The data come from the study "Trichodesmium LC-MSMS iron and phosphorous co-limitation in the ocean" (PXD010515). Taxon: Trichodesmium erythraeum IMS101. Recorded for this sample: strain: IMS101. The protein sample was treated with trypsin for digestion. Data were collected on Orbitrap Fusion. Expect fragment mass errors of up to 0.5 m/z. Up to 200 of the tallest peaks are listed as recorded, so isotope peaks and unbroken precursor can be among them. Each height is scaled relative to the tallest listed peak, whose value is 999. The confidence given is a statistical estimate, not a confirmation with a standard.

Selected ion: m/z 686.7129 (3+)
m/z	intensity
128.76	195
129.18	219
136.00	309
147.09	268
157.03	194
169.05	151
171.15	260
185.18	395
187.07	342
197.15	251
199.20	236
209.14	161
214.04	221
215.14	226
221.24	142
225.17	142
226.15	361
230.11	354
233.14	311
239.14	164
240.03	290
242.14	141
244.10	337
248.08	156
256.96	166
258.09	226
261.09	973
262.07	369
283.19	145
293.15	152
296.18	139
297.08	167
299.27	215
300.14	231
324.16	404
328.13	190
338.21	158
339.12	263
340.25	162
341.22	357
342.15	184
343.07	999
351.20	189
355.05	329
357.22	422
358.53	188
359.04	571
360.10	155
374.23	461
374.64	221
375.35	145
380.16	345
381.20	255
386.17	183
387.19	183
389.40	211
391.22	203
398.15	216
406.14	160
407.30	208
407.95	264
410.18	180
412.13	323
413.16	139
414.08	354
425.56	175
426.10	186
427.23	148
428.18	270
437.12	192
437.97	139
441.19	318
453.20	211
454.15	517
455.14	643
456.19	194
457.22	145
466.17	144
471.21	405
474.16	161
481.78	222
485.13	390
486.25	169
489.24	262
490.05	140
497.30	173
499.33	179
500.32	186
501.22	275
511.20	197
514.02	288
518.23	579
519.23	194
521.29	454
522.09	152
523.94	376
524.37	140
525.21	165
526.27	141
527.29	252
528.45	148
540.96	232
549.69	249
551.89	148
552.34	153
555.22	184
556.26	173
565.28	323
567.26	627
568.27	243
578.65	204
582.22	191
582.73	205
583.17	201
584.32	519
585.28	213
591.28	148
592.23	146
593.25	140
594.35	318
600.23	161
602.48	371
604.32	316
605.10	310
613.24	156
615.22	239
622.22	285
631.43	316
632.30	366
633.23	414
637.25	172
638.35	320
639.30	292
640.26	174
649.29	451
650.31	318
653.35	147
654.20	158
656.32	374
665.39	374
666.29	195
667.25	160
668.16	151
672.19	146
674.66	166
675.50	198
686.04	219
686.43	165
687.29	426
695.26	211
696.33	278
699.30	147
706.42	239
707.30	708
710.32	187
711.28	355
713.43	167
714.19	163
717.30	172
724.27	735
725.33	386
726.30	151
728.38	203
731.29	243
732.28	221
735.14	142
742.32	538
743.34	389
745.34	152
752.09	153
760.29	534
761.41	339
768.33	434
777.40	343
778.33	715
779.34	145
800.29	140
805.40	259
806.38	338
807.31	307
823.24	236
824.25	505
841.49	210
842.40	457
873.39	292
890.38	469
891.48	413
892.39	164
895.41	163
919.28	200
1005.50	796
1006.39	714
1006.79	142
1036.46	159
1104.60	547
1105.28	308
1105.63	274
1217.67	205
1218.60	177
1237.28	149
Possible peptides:
- QINDLASVIVDLQQFINK - high, 99%
Modifications: none
Chemical formula: C92H152N24O29
Error: +0.6 ppm
Backbone bonds with an ion: 14 of 17
Taxon: Trichodesmium erythraeum
Precursor neutral mass: 2057.117 Da
Peak identities: 147.09 y1, 242.14 b2, 261.09 y2, 339.12 b3-NH3, 374.23 y3, 453.20 b4-H2O, 471.21 b4, 521.29 y4, 522.09 y4 13C, 527.29 b10^2+, 584.32 b5, 585.28 b5 13C, 649.29 y5, 742.32 b7, 777.40 y6, 841.49 b8, 890.38 y7, 1005.50 y8, 1104.60 y9, 1217.67 y10, 1218.60 y10 13C